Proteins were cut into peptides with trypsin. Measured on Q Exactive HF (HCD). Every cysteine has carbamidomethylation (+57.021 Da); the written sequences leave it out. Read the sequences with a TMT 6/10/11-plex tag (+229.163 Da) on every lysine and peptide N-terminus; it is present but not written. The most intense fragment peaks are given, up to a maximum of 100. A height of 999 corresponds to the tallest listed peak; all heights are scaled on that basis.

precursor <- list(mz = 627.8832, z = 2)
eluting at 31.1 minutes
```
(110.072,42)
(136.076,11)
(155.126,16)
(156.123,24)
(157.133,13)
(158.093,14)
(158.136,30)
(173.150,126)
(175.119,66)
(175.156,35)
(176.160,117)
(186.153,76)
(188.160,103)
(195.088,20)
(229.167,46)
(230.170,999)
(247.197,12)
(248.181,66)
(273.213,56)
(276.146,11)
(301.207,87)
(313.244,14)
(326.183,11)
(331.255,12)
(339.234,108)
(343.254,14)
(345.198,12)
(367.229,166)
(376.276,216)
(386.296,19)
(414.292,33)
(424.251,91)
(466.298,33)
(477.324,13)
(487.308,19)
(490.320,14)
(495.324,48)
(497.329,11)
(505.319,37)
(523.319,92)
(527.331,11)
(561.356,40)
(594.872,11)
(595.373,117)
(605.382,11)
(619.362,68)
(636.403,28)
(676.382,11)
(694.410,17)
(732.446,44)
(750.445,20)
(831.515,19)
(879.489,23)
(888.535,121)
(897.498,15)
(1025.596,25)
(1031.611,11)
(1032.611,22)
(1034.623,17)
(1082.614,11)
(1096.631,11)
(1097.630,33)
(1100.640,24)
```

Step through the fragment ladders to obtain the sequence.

The precursor at m/z 627.8832 with charge 2+ has a neutral mass of 1253.752 Da.

The y ladder begins at 19.018 (water plus a proton) and is read from the C-terminus:
y1 376.276: +357.258 = K(+229.16)
y2 505.319: +129.043 = E
y3 619.362: +114.043 = N
y4 732.446: +113.084 = L/I
y5 831.515: +99.069 = V
y6 888.535: +57.020 = G
The gap from the last y ion to the whole peptide (MH+) is 366.22, which corresponds to H with the terminal +229.16

From the N-terminus, the b series, with one proton (1.007) as its origin:
b1 367.229: +366.222 = H with the terminal +229.16
b2 424.251: +57.022 = G
b3 523.319: +99.068 = V
b4 636.403: +113.084 = L/I
b5 750.445: +114.042 = N
b6 879.489: +129.044 = E
Whole peptide (MH+, less water) minus the last b ion: 357.26 = K(+229.16)

Sequence matched: HGVLNEK (theoretical mass 1253.750 Da). Telling L from I takes more than these masses.

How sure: very strong, 99%
Identified fragments:
| m/z | ion |
|---|---|
| 230.170 | tag ion |
| 376.276 | y_1 |
| 367.229 | b_1 |
| 888.535 | y_6 |
| 339.234 | a_1 |
| 523.319 | b_3 |
| 424.251 | b_2 |
| 619.362 | y_3 |
| 495.324 | a_3 |
| 732.446 | y_4 |
| 110.072 | imm H |
| 505.319 | y_2 |
| 636.403 | b_4 |
| 879.489 | b_6 |
| 750.445 | b_5 |
| 487.308 | y_2-H2O |
| 831.515 | y_5 |